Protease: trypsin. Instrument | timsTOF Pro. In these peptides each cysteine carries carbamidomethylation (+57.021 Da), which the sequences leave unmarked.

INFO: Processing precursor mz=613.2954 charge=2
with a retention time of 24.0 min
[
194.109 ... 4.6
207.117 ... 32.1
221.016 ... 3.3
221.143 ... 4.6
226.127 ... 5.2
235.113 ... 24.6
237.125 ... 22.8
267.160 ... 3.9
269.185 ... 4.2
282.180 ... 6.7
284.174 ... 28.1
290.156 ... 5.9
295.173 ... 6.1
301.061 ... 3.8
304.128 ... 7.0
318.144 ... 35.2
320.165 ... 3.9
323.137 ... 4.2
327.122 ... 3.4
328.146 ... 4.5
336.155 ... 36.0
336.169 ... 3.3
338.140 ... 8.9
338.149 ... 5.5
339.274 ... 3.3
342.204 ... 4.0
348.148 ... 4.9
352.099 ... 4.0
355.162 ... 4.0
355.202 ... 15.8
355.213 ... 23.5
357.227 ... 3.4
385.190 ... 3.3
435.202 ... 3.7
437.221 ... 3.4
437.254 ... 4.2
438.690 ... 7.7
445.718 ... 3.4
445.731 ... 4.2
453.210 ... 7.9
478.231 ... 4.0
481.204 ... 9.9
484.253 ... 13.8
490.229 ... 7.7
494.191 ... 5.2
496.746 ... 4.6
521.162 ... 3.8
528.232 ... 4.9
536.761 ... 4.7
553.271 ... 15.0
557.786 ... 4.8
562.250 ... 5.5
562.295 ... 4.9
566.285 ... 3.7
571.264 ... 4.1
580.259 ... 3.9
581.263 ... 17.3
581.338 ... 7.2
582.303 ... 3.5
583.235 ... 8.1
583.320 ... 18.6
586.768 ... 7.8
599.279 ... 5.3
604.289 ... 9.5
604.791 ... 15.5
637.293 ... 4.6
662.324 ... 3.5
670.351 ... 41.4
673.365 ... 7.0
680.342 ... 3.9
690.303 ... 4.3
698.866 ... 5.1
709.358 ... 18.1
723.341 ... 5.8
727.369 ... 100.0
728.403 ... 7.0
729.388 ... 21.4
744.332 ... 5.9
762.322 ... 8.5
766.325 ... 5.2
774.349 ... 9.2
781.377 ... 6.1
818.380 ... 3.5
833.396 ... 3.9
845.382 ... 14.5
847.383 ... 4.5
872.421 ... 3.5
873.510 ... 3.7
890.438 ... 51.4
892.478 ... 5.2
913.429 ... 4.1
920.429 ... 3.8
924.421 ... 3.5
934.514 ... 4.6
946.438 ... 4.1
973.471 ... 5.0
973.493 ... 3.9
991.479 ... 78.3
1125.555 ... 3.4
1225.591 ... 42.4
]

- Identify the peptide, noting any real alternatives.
  SFTYGSVEAHK
Chance of being right: 99%

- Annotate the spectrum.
  284.174,y2
355.213,y3
484.253,y4
583.320,y5
670.351,y6
727.369,y7
890.438,y8
445.718,y8(2+)
991.479,y9
336.155,b3
566.285,y5-17
709.358,y7-18
872.421,y8-18
973.471,y9-18
318.144,b3-18
481.204,b4-18
924.421,b9-18
604.289,precursor-18(2+)
604.791,precursor-17(2+)
1225.591,precursor
338.149,internal EAH

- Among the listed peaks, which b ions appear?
  b3.

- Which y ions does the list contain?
  y2, y3, y4, y5, y6, y7, y8 and y9.

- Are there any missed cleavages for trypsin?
  Count: 0.